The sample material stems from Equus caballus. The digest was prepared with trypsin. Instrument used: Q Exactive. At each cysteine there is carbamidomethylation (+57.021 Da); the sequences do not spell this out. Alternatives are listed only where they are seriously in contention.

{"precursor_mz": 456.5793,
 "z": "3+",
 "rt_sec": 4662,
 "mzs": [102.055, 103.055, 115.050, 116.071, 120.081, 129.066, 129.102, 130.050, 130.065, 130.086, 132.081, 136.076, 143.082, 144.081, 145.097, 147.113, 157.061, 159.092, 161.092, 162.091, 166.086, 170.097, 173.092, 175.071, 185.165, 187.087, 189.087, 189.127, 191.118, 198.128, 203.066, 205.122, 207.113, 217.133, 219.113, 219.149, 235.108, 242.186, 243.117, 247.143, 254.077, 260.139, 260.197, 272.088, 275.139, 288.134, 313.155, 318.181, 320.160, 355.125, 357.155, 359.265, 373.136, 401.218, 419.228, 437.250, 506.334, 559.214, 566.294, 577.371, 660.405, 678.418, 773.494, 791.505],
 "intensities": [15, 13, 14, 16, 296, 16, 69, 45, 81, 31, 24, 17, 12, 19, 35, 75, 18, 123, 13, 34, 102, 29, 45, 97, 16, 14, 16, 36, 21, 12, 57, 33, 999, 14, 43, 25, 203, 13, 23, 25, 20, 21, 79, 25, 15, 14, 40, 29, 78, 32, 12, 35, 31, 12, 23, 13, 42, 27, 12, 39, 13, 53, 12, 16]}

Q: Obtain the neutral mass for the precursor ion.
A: First m/z − 1.00728, then × 3: 1366.716 Da.

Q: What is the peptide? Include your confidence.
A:
1. DSSTWLTAFVLK (very high)

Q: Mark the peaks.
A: 147.11: y1, 260.20: y2, 359.27: y3, 506.33: y4, 577.37: y5, 678.42: y6, 791.51: y7, 203.07: b2, 129.10: y1-H2O, 130.09: y1-NH3, 242.19: y2-H2O, 660.41: y6-H2O, 773.49: y7-H2O, 272.09: b3-H2O, 373.14: b4-H2O, 559.21: b5-H2O, 175.07: a2, 318.18: AFV internal, 320.16: TAF internal, 401.22: TWL internal, 419.23: TAFV internal, 120.08: imm. F, 159.09: imm. W

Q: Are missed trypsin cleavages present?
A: It has none.

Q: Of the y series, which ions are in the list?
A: y1, y2, y3, y4, y5, y6 and y7.

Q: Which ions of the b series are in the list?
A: b2.

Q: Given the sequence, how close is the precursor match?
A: m/z (calc) = 456.5784; error = +2.0 ppm.